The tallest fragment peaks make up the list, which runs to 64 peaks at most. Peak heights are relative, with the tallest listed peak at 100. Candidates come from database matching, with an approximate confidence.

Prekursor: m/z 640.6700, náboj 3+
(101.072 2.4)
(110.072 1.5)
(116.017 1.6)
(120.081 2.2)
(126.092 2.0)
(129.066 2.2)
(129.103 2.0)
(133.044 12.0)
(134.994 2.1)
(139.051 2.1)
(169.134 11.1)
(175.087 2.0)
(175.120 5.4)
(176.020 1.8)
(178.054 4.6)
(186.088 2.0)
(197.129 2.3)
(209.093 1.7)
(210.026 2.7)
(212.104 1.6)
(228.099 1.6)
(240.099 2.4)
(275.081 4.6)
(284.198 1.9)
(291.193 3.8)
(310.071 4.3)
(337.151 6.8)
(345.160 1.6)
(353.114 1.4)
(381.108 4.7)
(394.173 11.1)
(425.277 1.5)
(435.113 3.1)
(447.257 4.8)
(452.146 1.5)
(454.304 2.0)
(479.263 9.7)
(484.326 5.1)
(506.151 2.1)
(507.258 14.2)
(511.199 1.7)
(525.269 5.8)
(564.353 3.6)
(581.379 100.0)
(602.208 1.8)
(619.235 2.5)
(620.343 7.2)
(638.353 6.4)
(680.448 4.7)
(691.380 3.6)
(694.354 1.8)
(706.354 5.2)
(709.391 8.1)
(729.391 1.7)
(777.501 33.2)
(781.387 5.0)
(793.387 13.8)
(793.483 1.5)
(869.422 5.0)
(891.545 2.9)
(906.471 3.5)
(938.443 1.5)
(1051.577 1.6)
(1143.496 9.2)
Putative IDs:
1. EPQGIIAC[Carbamidomethyl]C[Carbamidomethyl]NPVPPLVR, 0.99
Molecular formula: C83H138N24O24S2 | Theoretical neutral mass: 1918.9757 Da | From protein: Exosome complex component 10 (EXOSC10, Q01780) | Protein positions: 547-563 | Protein's organism: Homo sapiens | Observed mass: 1918.988 Da
Interpreted peaks:
175.120 → y1
484.326 → y4
581.379 → y5
291.193 → y5++
680.448 → y6
777.501 → y7
891.545 → y8
1051.577 → y9
525.269 → b5
638.353 → b6
709.391 → b7
869.422 → b8
1143.496 → b10
564.353 → y5-NH3
209.093 → b2-H2O
337.151 → b3-H2O
394.173 → b4-H2O
507.258 → b5-H2O
620.343 → b6-H2O
691.380 → b7-H2O
169.134 → int. PV-CO
186.088 → int. QG
197.129 → int. PV
212.104 → int. NP
275.081 → int. C[Carbamidomethyl]N
284.198 → int. GII
345.160 → int. IAC[Carbamidomethyl]
435.113 → int. C[Carbamidomethyl]C[Carbamidomethyl]N
506.151 → int. AC[Carbamidomethyl]C[Carbamidomethyl]N
101.072 → immonium Q
133.044 → immonium C(cam)

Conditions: The sample analysed here came from Homo sapiens. Experimental condition: strain: U2OS; material: cells; method: Q Exactive HF; fraction: F2. Cleaved with trypsin. The fragmentation method was HCD.